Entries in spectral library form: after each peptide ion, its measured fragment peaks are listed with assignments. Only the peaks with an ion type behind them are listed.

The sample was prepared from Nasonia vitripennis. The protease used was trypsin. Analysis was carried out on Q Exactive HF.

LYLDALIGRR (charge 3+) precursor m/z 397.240
86.097;8843 L/I immonium
112.087;439 R-NH3 immonium
136.076;8535 Y immonium
157.133;316 int. AL-CO
158.092;104 y1-NH3
175.119;1992 y1
185.128;106 int. AL
199.180;533 int. LI-CO
201.123;856 int. LD-CO
227.175;259 int. LI
229.117;808 int. LD
249.159;6313 a2
277.155;1055 b2
300.155;1105 int. LDA
307.709;251 y5(2+)
343.226;7822 y6(2+)
371.213;516 y3-NH3
388.241;539 y3
392.180;308 int. YLD
400.740;2465 y7(2+)
413.237;359 int. LDAL
457.282;10000 y8(2+)
463.214;104 int. YLDA
484.298;932 y4-NH3
501.326;670 y4
529.808;146 y9-H2O(2+)
538.813;6611 y9(2+)
597.384;359 y5-NH3
614.408;240 y5
668.417;490 y6-NH3
685.445;244 y6
783.445;903 y7-NH3
800.476;465 y7
Est. probability: 99%